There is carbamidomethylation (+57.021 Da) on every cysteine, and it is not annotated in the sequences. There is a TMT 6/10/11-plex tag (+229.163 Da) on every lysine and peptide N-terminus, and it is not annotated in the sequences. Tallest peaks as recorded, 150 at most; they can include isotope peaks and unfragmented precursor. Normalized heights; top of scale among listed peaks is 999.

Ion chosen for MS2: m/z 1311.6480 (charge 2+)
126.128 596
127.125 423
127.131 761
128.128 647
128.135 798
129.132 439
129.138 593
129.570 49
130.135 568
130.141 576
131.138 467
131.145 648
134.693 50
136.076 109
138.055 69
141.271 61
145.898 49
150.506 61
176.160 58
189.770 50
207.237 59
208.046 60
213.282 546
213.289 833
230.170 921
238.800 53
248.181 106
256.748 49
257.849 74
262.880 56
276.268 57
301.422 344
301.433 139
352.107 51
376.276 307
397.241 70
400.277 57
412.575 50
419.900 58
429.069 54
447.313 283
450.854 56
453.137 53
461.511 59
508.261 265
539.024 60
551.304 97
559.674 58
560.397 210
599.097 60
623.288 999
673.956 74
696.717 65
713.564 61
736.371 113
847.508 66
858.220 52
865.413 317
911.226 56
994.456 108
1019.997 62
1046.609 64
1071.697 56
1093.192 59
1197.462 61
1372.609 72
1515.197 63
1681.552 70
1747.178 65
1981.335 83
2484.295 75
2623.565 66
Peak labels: y1 376.276, y2 447.313, y3 560.397, y6 847.508, b2 508.261, b3 623.288, b4 736.371, b5 865.413, b6 994.456, b9 1372.609, Imm-Y 136.076, whole tag 230.170, reporter 126.128, reporter 127.125, reporter 127.131, reporter 128.128, reporter 128.135, reporter 129.132, reporter 129.138, reporter 130.135, reporter 130.141, reporter 131.138, reporter 131.145
Peptide: YDDIEETNYFQQASELAK
Confidence: fairly high, 90%
Bond coverage: 10 of 17 | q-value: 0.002 | Neutral mass: 2621.281 Da | Order taken from the database: Y1-D2, T7-Y9, F10-Q12, A13-E15

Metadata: Species sampled: Mus musculus. Experimental condition: run type: fraction series; material: hippocampus; time: 12 months of age; extract: RIPA-insoluble fraction (8 M urea, 2% SDS); tmt mix: wild type and N40K transgenic; fraction: 32. The digesting enzyme was trypsin. Spectra were recorded on Q Exactive HF using HCD fragmentation.